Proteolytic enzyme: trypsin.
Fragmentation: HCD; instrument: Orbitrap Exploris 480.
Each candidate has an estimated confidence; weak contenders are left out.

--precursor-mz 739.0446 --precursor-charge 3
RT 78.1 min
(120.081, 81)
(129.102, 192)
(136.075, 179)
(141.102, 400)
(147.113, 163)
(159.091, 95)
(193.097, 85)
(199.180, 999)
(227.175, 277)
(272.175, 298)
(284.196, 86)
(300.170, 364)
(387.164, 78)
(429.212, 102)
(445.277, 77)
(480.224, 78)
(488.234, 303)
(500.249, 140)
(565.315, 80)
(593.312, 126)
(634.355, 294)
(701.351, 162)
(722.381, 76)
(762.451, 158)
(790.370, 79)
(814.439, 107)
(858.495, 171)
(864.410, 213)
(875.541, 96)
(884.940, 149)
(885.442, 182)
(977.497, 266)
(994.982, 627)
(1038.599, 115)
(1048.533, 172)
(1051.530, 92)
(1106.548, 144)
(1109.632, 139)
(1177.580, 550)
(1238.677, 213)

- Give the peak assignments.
  147.11: y1
634.36: y5
762.45: y6
875.54: y7
1038.60: y8
1109.63: y9
1238.68: y10
884.94: y15 2+
994.98: y17 2+
1051.53: y18 2+
701.35: y18 3+
227.18: b2
284.20: b3
129.10: y1-H2O
199.18: a2
136.08: immonium Y
885.44: y15 2+ isotope

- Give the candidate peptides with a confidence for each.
  IIGYDDNSVEAYIKPQYVK
Confidence: confident, 99%
Likely co-fragmented peptide: IWEAIYNVPDEK, charge 2, m/z 738.87; its peaks: b2 300.17, b3 429.21, y4 488.23, b4 500.25, y7 864.41, y8 977.50, y9 1048.53, y10 1177.58